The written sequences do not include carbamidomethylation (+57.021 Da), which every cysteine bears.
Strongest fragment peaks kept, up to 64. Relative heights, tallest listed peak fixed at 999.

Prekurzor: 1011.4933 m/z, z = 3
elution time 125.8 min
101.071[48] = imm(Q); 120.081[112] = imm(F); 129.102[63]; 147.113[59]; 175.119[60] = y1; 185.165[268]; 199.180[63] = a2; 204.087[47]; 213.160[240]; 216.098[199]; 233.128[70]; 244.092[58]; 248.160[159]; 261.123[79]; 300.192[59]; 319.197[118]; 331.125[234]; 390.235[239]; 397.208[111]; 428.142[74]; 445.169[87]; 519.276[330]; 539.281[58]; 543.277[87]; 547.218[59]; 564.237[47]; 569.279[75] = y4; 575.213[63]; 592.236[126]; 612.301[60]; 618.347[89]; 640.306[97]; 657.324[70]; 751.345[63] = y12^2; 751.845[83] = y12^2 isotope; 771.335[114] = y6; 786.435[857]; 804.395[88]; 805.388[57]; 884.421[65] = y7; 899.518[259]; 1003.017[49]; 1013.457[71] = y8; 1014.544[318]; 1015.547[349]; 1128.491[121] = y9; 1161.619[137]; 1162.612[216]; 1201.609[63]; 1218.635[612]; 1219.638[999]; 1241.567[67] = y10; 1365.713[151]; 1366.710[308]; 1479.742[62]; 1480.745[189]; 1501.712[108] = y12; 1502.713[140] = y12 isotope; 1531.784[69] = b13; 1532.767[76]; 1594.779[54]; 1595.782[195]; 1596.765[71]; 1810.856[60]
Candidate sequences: {"LIKDHLFEESTFAPYIDELSDEQHR": 0.90}
PTMs: none
Elemental formula: C136H202N34O45
Calculated monoisotopic mass: 3031.4563 Da
Error: +0.6 ppm
Explained intensity: 13%
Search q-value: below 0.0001
Protein: Reticulon-1 (Rtn1, Q8K0T0)
Protein's organism: Mus musculus
Observed mass: 3031.458 Da
Stretches of unproven order: L1-A13, P14-Y15, S20-D21, E22-H24
Further peaks fit a co-eluting peptide: LVSQDNFGFDLPAVEAATK, 2+, precursor 1011.51. Ions: 147.113 y1, 213.160 b2, 248.160 y2, 300.192 b3, 319.197 y3, 390.235 y4, 519.276 y5, 543.277 b5, 618.347 y6, 657.324 b6, 786.435 y8, 899.518 y9, 1014.544 y10, 1161.619 y11, 1218.635 y12, 1479.742 y14, 1594.779 y15

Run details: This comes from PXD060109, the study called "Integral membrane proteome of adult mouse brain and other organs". The biological material was derived from Mus musculus. Sample details: genotype: wild type; material: forebrain; extract: integral membrane fraction (carbonate-extracted); time: adult. enzyme=trypsin.